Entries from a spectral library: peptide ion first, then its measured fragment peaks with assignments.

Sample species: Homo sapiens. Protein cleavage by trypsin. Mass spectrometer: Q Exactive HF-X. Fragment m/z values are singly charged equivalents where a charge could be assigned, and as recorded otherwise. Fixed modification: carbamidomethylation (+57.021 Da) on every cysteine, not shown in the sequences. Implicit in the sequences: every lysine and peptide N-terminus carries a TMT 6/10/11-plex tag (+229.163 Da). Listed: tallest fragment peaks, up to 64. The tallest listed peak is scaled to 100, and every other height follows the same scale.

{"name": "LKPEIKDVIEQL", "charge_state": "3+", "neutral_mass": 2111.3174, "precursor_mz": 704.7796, "moz": [101.071, 102.055, 110.071, 120.081, 132.102, 136.076, 176.160, 185.165, 189.124, 230.171, 240.098, 242.150, 243.134, 248.181, 315.260, 358.229, 376.276, 436.785, 467.189, 487.272, 542.387, 558.309, 627.331, 645.341, 672.518, 685.501, 700.513, 756.374, 774.384, 820.441, 845.422, 873.565, 926.608, 944.602, 980.490, 1008.486, 1056.683, 1121.570, 1140.722, 1158.734, 1254.766, 1272.777, 1343.815, 1353.853, 1424.933, 1442.885, 1452.922, 1511.979, 1566.005, 1583.052, 1611.048, 1695.044, 1696.137, 1724.133, 1823.100, 1825.181, 1853.175, 1870.201, 1937.181, 1953.235, 1954.203, 1981.229, 2095.302, 2112.332], "int": [4, 4, 28, 7, 6, 50, 4, 4, 6, 36, 5, 8, 8, 10, 5, 4, 6, 5, 4, 4, 5, 8, 4, 6, 7, 7, 13, 10, 30, 4, 66, 7, 7, 5, 7, 40, 7, 6, 4, 8, 7, 25, 32, 26, 4, 6, 12, 100, 8, 6, 37, 9, 9, 25, 4, 7, 34, 5, 4, 5, 10, 11, 6, 13], "annotation": ["Q immonium", "E immonium", "", "", "y(1)+", "", "", "", "", "intact tag", "", "y(2)-H2O+", "y(2)-NH3+", "", "a(1)+", "", "", "", "", "", "", "", "", "", "a(2)+", "", "b(2)+", "", "", "", "", "", "b(4)+", "", "", "", "", "", "", "", "", "", "", "", "", "", "", "b(7)+", "", "a(8)+", "b(8)+", "", "a(9)+", "b(9)+", "", "a(10)+", "b(10)+", "", "", "a(11)+", "", "b(11)+", "", "p+"]}
Estimated confidence: firm

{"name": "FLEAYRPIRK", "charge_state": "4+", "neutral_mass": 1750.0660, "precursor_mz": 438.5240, "moz": [102.055, 110.071, 120.081, 136.076, 175.119, 176.160, 188.160, 190.086, 191.118, 207.113, 230.170, 248.181, 288.203, 301.207, 303.145, 329.240, 349.244, 376.275, 377.238, 385.256, 430.250, 462.328, 490.322, 515.338, 530.348, 543.333, 584.385, 591.370, 619.366, 690.403, 725.487, 742.513, 758.430, 775.457, 803.502, 805.508, 848.474, 881.588, 974.587, 998.595, 1009.565, 1017.585, 1044.651, 1095.647, 1115.688, 1132.714, 1164.653, 1191.708, 1226.719, 1235.686, 1244.731, 1261.757, 1313.873, 1333.767, 1357.816, 1374.845, 1393.814, 1434.818, 1521.910, 1575.918, 1592.944, 1621.945, 1651.970, 1751.073], "int": [11, 10, 14, 18, 11, 3, 7, 3, 4, 4, 79, 40, 4, 6, 4, 4, 8, 15, 32, 7, 38, 4, 28, 7, 4, 21, 4, 4, 26, 8, 10, 14, 3, 13, 8, 12, 9, 10, 6, 3, 6, 4, 24, 17, 32, 30, 4, 6, 8, 14, 16, 5, 3, 3, 9, 12, 100, 8, 9, 12, 43, 5, 4, 61], "annotation": ["E immonium", "", "F immonium", "Y immonium", "", "", "", "", "", "", "intact tag", "", "", "", "", "", "a(1)+", "y(1)+", "b(1)+", "", "", "a(2)+", "b(2)+", "", "", "", "", "a(3)+", "b(3)+", "b(4)+", "y(4)-NH3+", "y(4)+", "", "", "", "", "", "y(5)-NH3+", "", "", "b(6)+", "", "y(6)-NH3+", "", "y(7)-NH3+", "y(7)+", "", "", "", "", "y(8)-NH3+", "y(8)+", "", "", "", "y(9)+", "", "", "", "", "", "", "", "p+"]}
Estimated confidence: firm

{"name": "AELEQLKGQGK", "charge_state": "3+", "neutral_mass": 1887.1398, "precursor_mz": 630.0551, "moz": [101.071, 110.071, 120.081, 136.076, 157.097, 159.092, 159.133, 176.160, 188.160, 205.101, 230.170, 248.181, 273.212, 301.207, 329.239, 331.218, 376.276, 402.255, 430.250, 433.297, 473.329, 505.318, 543.333, 561.356, 618.378, 642.380, 672.377, 684.388, 800.436, 817.510, 856.508, 913.519, 930.602, 975.635, 981.649, 1058.653, 1088.720, 1101.654, 1112.652, 1169.672, 1187.697, 1194.715, 1216.778, 1225.719, 1242.787, 1270.779, 1327.805, 1345.825, 1411.820, 1429.822, 1455.857, 1458.906, 1500.859, 1526.847, 1530.894, 1554.874, 1571.897, 1587.948, 1658.985, 1712.999, 1730.024, 1823.156, 1870.126, 1888.149], "int": [2, 2, 1, 1, 2, 2, 3, 3, 3, 2, 25, 4, 2, 3, 1, 1, 7, 1, 6, 4, 2, 1, 3, 1, 9, 1, 4, 1, 4, 3, 1, 2, 1, 3, 2, 1, 3, 3, 3, 1, 2, 1, 3, 1, 1, 5, 2, 2, 2, 2, 2, 3, 2, 2, 2, 2, 16, 3, 6, 8, 69, 1, 4, 100], "annotation": ["Q immonium", "", "", "", "", "", "", "", "", "", "intact tag", "", "a(1)+", "b(1)+", "", "", "y(1)+", "a(2)+", "b(2)+", "y(2)+", "", "", "b(3)+", "y(3)+", "y(4)+", "", "b(4)+", "", "b(5)+", "", "", "b(6)+", "", "y(5)+", "", "", "y(6)+", "", "", "", "", "", "y(7)+", "", "a(7)+", "b(7)+", "b(8)+", "y(8)+", "", "", "b(9)+", "y(9)+", "", "", "", "", "", "y(10)+", "", "", "", "", "", "p+"]}
Estimated confidence: firm

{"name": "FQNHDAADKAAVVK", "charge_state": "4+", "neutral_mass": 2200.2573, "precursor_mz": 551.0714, "moz": [101.071, 110.071, 120.081, 133.043, 136.076, 158.092, 175.119, 188.160, 223.108, 225.123, 230.170, 242.150, 244.093, 248.181, 251.150, 253.093, 269.107, 346.184, 376.276, 377.239, 447.313, 459.268, 471.314, 475.345, 505.297, 530.301, 539.339, 548.362, 570.300, 574.413, 587.326, 591.346, 619.341, 631.289, 640.387, 645.450, 711.378, 716.489, 728.405, 739.372, 744.373, 756.400, 771.429, 782.414, 799.440, 854.399, 871.427, 881.431, 908.490, 915.620, 942.464, 1073.745, 1101.683, 1128.529, 1172.724, 1188.773, 1229.726, 1259.810, 1330.847, 1445.875, 1556.826, 1651.860, 2671.608, 2839.692], "int": [5, 100, 23, 9, 71, 5, 13, 4, 6, 6, 54, 11, 6, 50, 5, 5, 6, 29, 41, 7, 4, 25, 5, 15, 15, 6, 14, 9, 7, 8, 9, 7, 28, 62, 29, 8, 17, 4, 22, 7, 32, 7, 26, 4, 5, 14, 39, 14, 6, 4, 8, 22, 24, 4, 5, 9, 5, 13, 30, 22, 6, 5, 7, 7], "annotation": ["Q immonium", "H immonium", "F immonium", "", "", "", "", "", "", "", "intact tag", "int. AAV", "", "", "", "int. HD", "", "", "y(1)+", "b(1)+", "", "", "", "y(2)+", "b(2)+", "", "", "", "", "y(3)+", "", "a(3)+", "b(3)+", "", "", "y(4)+", "", "y(5)+", "a(4)+", "b(4)-NH3+", "", "b(4)+", "", "", "", "b(5)-NH3+", "b(5)+", "", "", "", "b(6)+", "y(6)+", "", "b(8)+", "", "y(7)+", "", "y(8)+", "y(9)+", "y(10)+", "b(10)+", "", "", ""]}
Estimated confidence: firm

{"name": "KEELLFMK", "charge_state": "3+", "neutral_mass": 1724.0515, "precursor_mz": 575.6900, "moz": [110.071, 120.081, 136.076, 175.119, 175.156, 176.160, 188.160, 213.291, 218.150, 230.170, 248.181, 315.260, 331.218, 343.254, 349.189, 376.276, 487.308, 504.335, 507.317, 559.434, 617.420, 654.386, 688.476, 710.346, 716.471, 764.474, 767.470, 793.534, 800.471, 809.415, 817.519, 821.529, 845.514, 880.554, 892.604, 920.598, 922.497, 930.603, 958.598, 993.534, 993.640, 994.639, 1043.689, 1051.694, 1060.625, 1071.683, 1150.765, 1151.658, 1190.757, 1218.752, 1337.765, 1357.776, 1366.772, 1408.806, 1412.948, 1495.899, 1549.914, 1550.012, 1566.935, 1578.002, 1677.069, 1725.061, 1806.110, 2034.222], "int": [15, 11, 4, 7, 3, 6, 6, 6, 4, 62, 19, 4, 4, 6, 5, 39, 3, 8, 13, 4, 3, 16, 8, 5, 9, 4, 8, 5, 4, 10, 17, 11, 43, 3, 15, 19, 5, 15, 28, 43, 3, 10, 10, 10, 3, 29, 86, 100, 6, 13, 3, 3, 3, 15, 3, 4, 4, 23, 63, 17, 4, 61, 6, 4], "annotation": ["", "F immonium", "", "", "", "", "", "", "", "intact tag", "", "", "", "", "", "y(1)+", "", "", "y(2)+", "a(1)+", "", "y(3)+", "a(2)+", "", "b(2)+", "", "y(4)+", "", "", "", "a(3)+", "", "b(3)+", "y(5)+", "", "", "", "a(4)+", "b(4)+", "", "", "", "a(5)+", "", "", "b(5)+", "", "", "a(6)+", "b(6)+", "", "", "", "", "", "", "", "", "", "", "", "p+", "", ""]}
Estimated confidence: firm